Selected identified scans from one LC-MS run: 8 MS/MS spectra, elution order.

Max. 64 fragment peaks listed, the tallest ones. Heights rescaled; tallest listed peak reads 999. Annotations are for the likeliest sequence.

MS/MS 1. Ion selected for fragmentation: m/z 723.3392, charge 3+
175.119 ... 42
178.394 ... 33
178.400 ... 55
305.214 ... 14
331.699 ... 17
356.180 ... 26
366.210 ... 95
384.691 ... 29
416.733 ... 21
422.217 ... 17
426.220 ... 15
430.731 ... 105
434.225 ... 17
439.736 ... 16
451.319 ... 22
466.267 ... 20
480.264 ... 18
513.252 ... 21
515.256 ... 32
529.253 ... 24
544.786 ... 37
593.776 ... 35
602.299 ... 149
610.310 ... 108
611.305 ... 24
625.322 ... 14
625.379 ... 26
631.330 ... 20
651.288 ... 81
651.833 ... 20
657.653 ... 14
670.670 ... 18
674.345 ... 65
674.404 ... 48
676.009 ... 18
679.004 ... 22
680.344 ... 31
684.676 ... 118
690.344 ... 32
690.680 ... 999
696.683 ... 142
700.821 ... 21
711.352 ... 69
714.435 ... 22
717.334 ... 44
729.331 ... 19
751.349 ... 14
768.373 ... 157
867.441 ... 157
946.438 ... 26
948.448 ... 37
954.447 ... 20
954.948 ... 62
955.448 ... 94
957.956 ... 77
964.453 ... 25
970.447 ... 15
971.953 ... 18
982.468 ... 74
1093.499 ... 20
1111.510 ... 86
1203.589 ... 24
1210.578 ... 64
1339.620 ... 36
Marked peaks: y1 175.119, y3 426.220, y4 513.252, y6 711.352, y6^2 356.180, y7 768.373, y7^2 384.691, y8 867.441, y8^2 434.225, y9 982.468, y10 1111.510, y11 1210.578, y12 1339.620, b3^2 331.699, b6^2 529.253, b7^2 593.776, b8^2 651.288, b9^2 700.821, b10^2 729.331, y7-17 751.349, y9-18 964.453, y10-18 1093.499, b4-98^2 366.210, b5-98^2 430.731, b6-98^2 480.264, b7-98^2 544.786, b8-98 1203.589, b8-98^2 602.299, b9-98^2 651.833, b10-98^2 680.344, precursor-98^3 690.680, precursor-18^3 717.334, whole tag 305.214
Proposed peptides:
  (+304.21)-RSNS(+79.97)EVEDVGPTSHNR 0.85
  (+304.21)-RS(+79.97)NSEVEDVGPTSHNR 0.15

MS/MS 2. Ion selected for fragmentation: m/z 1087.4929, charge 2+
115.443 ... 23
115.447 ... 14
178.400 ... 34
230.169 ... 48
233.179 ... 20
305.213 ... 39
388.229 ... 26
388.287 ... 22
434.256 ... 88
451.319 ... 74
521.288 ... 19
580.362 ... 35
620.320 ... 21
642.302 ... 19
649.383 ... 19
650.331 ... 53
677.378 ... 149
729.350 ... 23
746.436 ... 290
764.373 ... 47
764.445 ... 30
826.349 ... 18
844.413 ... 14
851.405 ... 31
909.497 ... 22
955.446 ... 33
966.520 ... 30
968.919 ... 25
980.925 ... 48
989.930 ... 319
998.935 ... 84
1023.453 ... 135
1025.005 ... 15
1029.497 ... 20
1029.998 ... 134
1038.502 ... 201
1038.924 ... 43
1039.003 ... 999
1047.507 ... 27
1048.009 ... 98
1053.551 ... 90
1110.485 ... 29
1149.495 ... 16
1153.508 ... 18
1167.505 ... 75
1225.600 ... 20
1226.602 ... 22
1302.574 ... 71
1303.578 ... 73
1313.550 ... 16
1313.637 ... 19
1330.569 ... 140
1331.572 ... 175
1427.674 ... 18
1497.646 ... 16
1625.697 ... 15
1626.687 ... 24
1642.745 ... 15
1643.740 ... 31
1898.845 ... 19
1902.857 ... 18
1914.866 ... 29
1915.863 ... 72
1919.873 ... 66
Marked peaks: y1 451.319, y2 580.362, y4 844.413, b1 434.256, b2 521.288, b3 650.331, b4 764.373, b5 851.405, b7 1023.453, b8 1110.485, b9 1167.505, b10 1330.569, y3-98 649.383, y3-18 729.350, y4-98 746.436, y5-98 909.497, y6-98 966.520, y7-98 1053.551, y9-98 1225.600, y13-98 1642.745, b9-18 1149.495, b10-17 1313.550, b13-98 1625.697, a10 1302.574, precursor-98^2 1038.502, whole tag 305.213, y9-98 iso1 1226.602, a10 iso1 1303.578, b10 iso1 1331.572, b13-98 iso1 1626.687
Proposed peptides:
  (+304.21)-ESENSGDSGYPS(+79.97)EK(+304.21) 0.99

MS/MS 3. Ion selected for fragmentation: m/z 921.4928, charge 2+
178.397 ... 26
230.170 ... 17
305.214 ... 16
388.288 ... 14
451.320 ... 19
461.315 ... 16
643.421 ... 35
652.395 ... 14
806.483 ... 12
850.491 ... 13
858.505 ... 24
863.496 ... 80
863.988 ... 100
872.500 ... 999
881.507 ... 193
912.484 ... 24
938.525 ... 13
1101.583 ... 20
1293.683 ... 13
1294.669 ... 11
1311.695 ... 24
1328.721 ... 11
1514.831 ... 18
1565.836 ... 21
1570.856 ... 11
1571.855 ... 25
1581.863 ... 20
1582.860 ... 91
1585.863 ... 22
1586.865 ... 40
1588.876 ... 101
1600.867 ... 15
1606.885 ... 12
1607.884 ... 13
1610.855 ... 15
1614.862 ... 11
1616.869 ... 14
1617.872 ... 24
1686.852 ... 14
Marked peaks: y1 451.320, y3 652.395, y6 938.525, y7 1101.583, b1 461.315, b3-98 643.421, b4-98 806.483, b9-98 1293.683, precursor-98^2 872.500, precursor-18^2 912.484, whole tag 305.214
Proposed peptides:
  (+304.21)-RLS(+79.97)YNTASNK(+304.21) 0.99

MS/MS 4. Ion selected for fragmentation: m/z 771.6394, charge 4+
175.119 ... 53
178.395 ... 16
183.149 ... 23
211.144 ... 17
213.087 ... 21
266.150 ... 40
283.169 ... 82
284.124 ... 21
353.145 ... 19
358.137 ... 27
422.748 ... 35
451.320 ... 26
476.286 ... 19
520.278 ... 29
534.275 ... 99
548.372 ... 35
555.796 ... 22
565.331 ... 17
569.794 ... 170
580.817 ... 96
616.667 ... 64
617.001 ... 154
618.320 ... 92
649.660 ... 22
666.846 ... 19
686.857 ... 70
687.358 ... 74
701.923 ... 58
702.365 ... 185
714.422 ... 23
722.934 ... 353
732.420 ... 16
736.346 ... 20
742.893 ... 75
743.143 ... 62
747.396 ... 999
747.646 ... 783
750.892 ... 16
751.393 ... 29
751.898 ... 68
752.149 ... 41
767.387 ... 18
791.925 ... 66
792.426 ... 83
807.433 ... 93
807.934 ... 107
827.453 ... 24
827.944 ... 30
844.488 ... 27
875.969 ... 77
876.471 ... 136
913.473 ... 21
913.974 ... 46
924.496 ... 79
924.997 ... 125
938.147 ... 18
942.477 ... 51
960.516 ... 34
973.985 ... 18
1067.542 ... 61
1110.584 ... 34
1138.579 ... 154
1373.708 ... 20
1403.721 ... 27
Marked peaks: y1 175.119, y4 565.331, y4^2 283.169, b6 1067.542, b6^2 534.275, b7 1138.579, b7^2 569.794, b8^2 618.320, b9^2 666.846, b10 1403.721, b10^2 702.365, b11^2 750.892, b12^2 807.433, b14^2 913.473, y7-98 844.488, y7-98^2 422.748, y11-98^2 580.817, y13-98^2 686.857, y15-98^2 791.925, y17-98^2 875.969, y18-98^2 924.496, a7 1110.584, precursor-17^4 767.387, internal-APP 266.150, internal-PDA 284.124, internal-PPAPL 476.286, y13-98^2 iso1 687.358, y15-98^2 iso1 792.426, b12^2 iso1 807.934, y17-98^2 iso1 876.471, y18-98^2 iso1 924.997
Proposed peptides:
  (+304.21)-RDFTNEAPPAPLPDASASPLS(+79.97)PHRR 0.85
  other 0.15

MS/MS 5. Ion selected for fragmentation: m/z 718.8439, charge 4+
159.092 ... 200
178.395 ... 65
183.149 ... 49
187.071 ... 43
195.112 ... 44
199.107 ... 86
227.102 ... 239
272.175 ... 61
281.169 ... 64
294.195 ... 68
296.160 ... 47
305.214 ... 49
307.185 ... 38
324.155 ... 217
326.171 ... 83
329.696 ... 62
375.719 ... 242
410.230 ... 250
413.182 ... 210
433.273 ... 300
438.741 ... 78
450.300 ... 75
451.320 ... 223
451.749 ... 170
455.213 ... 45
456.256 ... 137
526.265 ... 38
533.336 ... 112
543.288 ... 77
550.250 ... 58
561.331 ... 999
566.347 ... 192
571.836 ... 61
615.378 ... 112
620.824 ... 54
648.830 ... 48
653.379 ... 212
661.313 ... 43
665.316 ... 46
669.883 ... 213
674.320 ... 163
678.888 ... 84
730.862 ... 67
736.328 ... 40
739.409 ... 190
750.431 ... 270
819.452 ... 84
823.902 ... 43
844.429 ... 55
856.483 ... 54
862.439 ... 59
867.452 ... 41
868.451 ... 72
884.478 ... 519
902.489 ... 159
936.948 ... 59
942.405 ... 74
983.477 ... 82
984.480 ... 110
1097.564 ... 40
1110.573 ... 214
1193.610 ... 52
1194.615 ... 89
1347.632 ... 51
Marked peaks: y1 451.320, y2 566.347, y3 653.379, y4 750.431, y4^2 375.719, b1 433.273, b2 561.331, b5 884.478, b7 1110.573, y5-98 819.452, y5-98^2 410.230, b5-17 867.452, a2 533.336, a5 856.483, internal-GE 187.071, internal-PP 195.112, internal-PE-28 199.107, internal-PE 227.102, internal-PPE 324.155, internal-PEW 413.182, internal-PEWI 526.265, internal-PPEPE 550.250, internal-PPEPEW 736.328, imm W 159.092, whole tag 305.214
Proposed peptides:
  (+304.21)-QQPPEPEWIGDGESTS(+79.97)PSDK(+304.21) 0.98

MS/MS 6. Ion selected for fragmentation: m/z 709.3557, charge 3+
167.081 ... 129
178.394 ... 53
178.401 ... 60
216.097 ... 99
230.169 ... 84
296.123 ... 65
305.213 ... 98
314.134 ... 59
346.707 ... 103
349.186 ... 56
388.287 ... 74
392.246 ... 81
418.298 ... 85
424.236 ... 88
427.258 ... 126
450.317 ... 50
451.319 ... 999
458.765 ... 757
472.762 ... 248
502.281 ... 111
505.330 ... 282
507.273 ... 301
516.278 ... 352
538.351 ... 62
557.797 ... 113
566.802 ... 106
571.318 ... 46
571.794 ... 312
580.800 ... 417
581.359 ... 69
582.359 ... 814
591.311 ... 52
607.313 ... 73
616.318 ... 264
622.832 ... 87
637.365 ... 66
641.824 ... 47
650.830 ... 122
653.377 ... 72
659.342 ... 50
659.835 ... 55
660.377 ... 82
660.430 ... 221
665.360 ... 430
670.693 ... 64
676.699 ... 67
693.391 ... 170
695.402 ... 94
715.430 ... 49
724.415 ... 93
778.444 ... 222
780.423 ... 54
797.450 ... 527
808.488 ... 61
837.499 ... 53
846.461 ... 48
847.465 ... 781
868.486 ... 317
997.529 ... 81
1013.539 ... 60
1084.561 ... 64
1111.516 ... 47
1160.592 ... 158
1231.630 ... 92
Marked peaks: y1 451.319, y2 582.359, y4 797.450, y5 868.486, y6 997.529, y7 1084.561, y8^2 591.311, b1 392.246, b2 505.330, b3 665.360, b4 778.444, y3-17 693.391, y4-17 780.423, b5-98 847.465, b7-18 1111.516, b8-98 1160.592, b9-98 1231.630, a3 637.365, precursor-98^3 676.699, internal-SQ 216.097, internal-PSE-18 296.123, internal-PSE 314.134, whole tag 305.213
Proposed peptides:
  (+304.21)-SLC(+57.02)LS(+79.97)PSEASQMK(+304.21) 0.99

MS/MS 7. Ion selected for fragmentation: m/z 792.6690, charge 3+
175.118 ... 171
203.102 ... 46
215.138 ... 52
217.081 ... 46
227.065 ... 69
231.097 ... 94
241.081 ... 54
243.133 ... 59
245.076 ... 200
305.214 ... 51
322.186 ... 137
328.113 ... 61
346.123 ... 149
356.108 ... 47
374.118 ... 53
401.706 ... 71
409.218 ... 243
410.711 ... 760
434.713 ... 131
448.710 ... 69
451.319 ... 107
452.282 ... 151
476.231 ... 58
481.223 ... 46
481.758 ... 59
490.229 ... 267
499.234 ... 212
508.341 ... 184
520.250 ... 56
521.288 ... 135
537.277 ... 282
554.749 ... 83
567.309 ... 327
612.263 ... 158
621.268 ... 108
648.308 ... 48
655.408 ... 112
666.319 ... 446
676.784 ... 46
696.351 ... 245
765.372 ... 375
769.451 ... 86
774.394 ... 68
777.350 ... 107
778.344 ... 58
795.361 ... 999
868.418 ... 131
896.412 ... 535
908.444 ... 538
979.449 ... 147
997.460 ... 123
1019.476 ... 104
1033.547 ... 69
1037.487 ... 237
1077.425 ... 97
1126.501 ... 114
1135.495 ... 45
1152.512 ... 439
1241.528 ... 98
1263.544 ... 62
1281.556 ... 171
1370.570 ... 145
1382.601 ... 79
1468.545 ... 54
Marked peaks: y1 175.118, y2 322.186, y3 409.218, y4 537.277, y5 666.319, y6 795.361, y7 908.444, y8 1037.487, y9 1152.512, y10 1281.556, y11 1382.601, b1 452.282, b2 567.309, b3 696.351, b9 1468.545, y4-17 520.250, y5-18 648.308, y6-18 777.350, y8-18 1019.476, y9-17 1135.495, y10-18 1263.544, b4-98 765.372, b5-98 896.412, b6-98 997.460, b6-18 1077.425, b7-98 1126.501, b8-98 1241.528, b9-98 1370.570, internal-TE-28 203.102, internal-EI-28 215.138, internal-DE-28 217.081, internal-DE-18 227.065, internal-TE 231.097, internal-EI 243.133, internal-DE 245.076, internal-TED-18 328.113, internal-TED 346.123, internal-EDE-18 356.108, internal-EDE 374.118, whole tag 305.214
Proposed peptides:
  (+304.21)-FDES(+79.97)MTEDEIEEQSFR 0.99

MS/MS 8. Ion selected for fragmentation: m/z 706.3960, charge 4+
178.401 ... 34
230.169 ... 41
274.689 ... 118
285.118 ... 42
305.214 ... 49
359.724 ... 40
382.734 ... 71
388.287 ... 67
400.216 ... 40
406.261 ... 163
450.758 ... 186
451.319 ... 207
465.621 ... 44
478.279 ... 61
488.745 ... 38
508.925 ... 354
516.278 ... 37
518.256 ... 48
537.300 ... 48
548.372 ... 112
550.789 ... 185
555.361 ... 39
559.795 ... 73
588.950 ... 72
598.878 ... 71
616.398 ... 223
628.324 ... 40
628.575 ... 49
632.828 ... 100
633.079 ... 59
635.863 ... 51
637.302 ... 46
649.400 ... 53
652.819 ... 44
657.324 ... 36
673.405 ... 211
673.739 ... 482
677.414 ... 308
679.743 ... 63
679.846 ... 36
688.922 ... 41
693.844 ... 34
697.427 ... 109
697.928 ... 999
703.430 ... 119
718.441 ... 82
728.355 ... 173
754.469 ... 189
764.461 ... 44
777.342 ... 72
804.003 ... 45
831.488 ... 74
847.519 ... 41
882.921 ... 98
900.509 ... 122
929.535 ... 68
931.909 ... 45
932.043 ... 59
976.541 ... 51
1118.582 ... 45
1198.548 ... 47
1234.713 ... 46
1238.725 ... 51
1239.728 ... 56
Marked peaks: y1 451.319, y3 677.414, y4^2 555.361, y5^2 598.878, y6^2 649.400, y7^2 697.928, y7^3 465.621, y8^2 754.469, y9^2 804.003, y10^2 847.519, b1 406.261, b3 616.398, b4 703.430, b5 831.488, y7-18^2 688.922, b6-98 900.509, b8-98 1118.582, b8-18 1198.548, internal-PTSK(+304.21) 718.441, whole tag 305.214
Proposed peptides:
  (+304.21)-TPLSQS(+79.97)MSVLPTSK(+304.21)PEK(+304.21) 0.99

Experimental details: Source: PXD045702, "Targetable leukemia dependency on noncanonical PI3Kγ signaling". Sample origin: Homo sapiens. The sample: extract: phosphopeptide enrichment (Fe-NTA). The enzyme used for digestion was trypsin. Spectra from Orbitrap Fusion Lumos, fragmentation method HCD.